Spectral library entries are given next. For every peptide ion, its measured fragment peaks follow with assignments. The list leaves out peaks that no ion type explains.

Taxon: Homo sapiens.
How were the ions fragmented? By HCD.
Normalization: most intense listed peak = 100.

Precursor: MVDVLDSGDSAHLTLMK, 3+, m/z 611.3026
m/z 129.102 (I=11) [y1-18] m/z 130.086 (I=5) [y1-17] m/z 147.113 (I=15) [y1] m/z 203.121 (I=100) [a2] m/z 231.116 (I=20) [b2]
m/z 260.088 (I=5) [int DSG] m/z 260.143 (I=2) [y2-18] m/z 278.153 (I=11) [y2] m/z 314.172 (I=4) [int VDV] m/z 316.151 (I=3) [int LDS]
m/z 328.187 (I=5) [int DVL] m/z 346.143 (I=28) [b3] m/z 352.199 (I=2) [int HLT] m/z 375.117 (I=3) [int DSGD] m/z 391.237 (I=6) [y3]
m/z 417.216 (I=5) [a4] m/z 445.212 (I=3) [b4] m/z 450.755 (I=2) [y8(2+)] m/z 492.284 (I=12) [y4] m/z 580.291 (I=6) [y11(2+)]
m/z 605.372 (I=8) [y5] m/z 628.804 (I=2) [y12-18(2+)] m/z 637.803 (I=6) [y12(2+)] m/z 685.348 (I=3) [y13-18(2+)] m/z 694.356 (I=2) [y13(2+)]
m/z 742.426 (I=11) [y6] m/z 813.472 (I=4) [y7] m/z 900.499 (I=8) [y8] m/z 1015.535 (I=4) [y9] m/z 1072.538 (I=9) [y10]
m/z 1159.578 (I=10) [y11] m/z 1274.604 (I=11) [y12]
Conf.: secure, 99%